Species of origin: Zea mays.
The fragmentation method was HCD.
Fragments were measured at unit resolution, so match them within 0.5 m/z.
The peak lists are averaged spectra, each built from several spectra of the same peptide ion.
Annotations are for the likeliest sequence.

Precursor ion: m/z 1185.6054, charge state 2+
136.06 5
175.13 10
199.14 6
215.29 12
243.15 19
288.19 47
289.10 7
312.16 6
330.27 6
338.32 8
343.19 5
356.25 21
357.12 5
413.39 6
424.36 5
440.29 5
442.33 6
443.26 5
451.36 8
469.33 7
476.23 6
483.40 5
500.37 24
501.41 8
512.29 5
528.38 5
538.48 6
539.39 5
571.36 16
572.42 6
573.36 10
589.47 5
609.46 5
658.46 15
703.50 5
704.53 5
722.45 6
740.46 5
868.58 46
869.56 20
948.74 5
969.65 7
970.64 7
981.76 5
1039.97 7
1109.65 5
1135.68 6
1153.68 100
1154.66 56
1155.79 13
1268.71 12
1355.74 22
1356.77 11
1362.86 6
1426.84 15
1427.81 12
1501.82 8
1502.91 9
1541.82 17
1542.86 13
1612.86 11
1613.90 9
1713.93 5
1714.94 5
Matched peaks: 175.13 y1, 215.29 a2, 243.15 b2, 288.19 y2, 338.32 b3-H2O, 356.25 b3, 357.12 b3 iso1, 451.36 b4-H2O, 469.33 b4, 483.40 y4-NH3, 500.37 y4, 501.41 y4 iso1, 528.38 a5, 538.48 b5-H2O, 571.36 y5, 572.42 y5 iso1, 658.46 y6, 740.46 b7-H2O, 868.58 y8, 869.56 y8 iso1, 969.65 y9, 1135.68 y11-H2O, 1153.68 y11, 1154.66 y11 iso1, 1268.71 y12, 1355.74 y13, 1356.77 y13 iso1, 1426.84 y14, 1427.81 y14 iso1, 1502.91 b15, 1541.82 y15, 1542.86 y15 iso1, 1612.86 y16, 1613.90 y16 iso1, 1713.93 y17, 1714.94 y17 iso1
Possible identities:
- ELLLSTTADASDPSTPLSAPDLR (confidence 99%)
Chemical formula: C101H168N26O39
Calculated mass: 2369.1962 Da
Residues whose order the peaks leave open: E1-L2, S5-T6, P13-S14, P16-L17, P20-D21